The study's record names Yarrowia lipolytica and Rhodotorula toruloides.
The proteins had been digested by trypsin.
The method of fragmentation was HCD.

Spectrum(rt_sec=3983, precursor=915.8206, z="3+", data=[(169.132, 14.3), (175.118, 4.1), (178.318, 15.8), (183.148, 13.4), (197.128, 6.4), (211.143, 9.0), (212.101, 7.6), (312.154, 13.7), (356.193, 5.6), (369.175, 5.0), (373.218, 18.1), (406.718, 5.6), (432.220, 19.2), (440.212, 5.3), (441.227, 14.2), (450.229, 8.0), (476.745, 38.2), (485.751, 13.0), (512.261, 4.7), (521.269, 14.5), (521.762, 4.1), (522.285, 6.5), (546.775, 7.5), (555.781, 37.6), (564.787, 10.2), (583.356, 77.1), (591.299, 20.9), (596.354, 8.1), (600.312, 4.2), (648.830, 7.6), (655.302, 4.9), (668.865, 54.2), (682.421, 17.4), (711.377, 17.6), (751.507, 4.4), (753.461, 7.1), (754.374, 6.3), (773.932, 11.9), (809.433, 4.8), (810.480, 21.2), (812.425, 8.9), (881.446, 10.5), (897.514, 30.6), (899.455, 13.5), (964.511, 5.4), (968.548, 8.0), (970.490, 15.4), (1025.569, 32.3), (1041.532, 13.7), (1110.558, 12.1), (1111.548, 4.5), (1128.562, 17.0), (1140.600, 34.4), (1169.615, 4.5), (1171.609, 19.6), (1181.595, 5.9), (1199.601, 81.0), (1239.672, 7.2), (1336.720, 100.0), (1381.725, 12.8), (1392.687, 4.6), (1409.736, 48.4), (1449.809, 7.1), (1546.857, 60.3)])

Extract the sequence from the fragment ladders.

The precursor m/z of 915.8206 at charge 3+ translates to a neutral mass of 2744.440 Da.

y series, read from the C-terminus, starting from water plus a proton (19.018):
y1 175.118: +156.100 = R
y3 373.218: +198.100 = possibly P + T
y5 583.356: +210.138 = possibly L/I + P
y6 682.421: +99.065 = V
y7 753.461: +71.040 = A
y8 810.480: +57.019 = G
y9 897.514: +87.034 = S
y10 968.548: +71.034 = A
y11 1025.569: +57.021 = G
y12 1140.600: +115.031 = D
y13 1239.672: +99.072 = V
y14 1336.720: +97.048 = P
y15 1449.809: +113.089 = L/I
y16 1546.857: +97.048 = P
Spacing between the final y ion and MH+: 1198.59 = an unassigned stretch

b ladder, starting at 1.007 for a proton, read from the N-terminus:
b ion 596.354: +595.347 = an unassigned stretch
b ion 711.377: +115.023 = D
b ion 812.425: +101.048 = T
b ion 899.455: +87.030 = S
b ion 970.490: +71.035 = A
b ion 1041.532: +71.042 = A
b ion 1128.562: +87.030 = S
b ion 1199.601: +71.039 = A
b ion 1409.736: +210.135 = possibly L/I + P

These singly charged ions give only part of the sequence: (595.347 Da)DTSAASAPLPVDGASGAV(210.138 Da)(198.100 Da)R. Mass does not tell L from I, so L stands for either.

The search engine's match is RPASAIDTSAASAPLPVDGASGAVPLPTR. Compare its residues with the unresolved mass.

595.347 = RPASAI (calculated 595.344)
210.138 = PL (calculated 210.137)
198.100 = PT (calculated 198.100)
Calculated mass 2744.446 Da; observed 2744.440 Da.

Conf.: confident, 99%
Fragment matches: int PV-CO (169.132); y1 (175.118); int PL-CO (183.148); int PV (197.128); int PL (211.143); int PVD (312.154); b7 2+ (356.193); int PVDG (369.175); y3 (373.218); b8 2+ (406.718); int PVDGA (440.212); b9-H2O 2+ (441.227); b9 2+ (450.229); b10-H2O 2+ (476.745); b10 2+ (485.751); b11-H2O 2+ (512.261); b11 2+ (521.269); b12-H2O 2+ (555.781); b12 2+ (564.787); y5 (583.356); b13-H2O 2+ (591.299); b6 (596.354); b14 2+ (648.830); y14 2+ (668.865); y6 (682.421); b7 (711.377); y7 (753.461); y16 2+ (773.932); y8 (810.480); b8 (812.425); b9-H2O (881.446); y9 (897.514); b9 (899.455); y10 (968.548); b10 (970.490); y11 (1025.569); b11 (1041.532); b12-H2O (1110.558); b12-NH3 (1111.548); b12 (1128.562); y12 (1140.600); a13 (1171.609); b13-H2O (1181.595); b13 (1199.601); y13 (1239.672); y14 (1336.720); b15 (1409.736); y15 (1449.809); y16 (1546.857)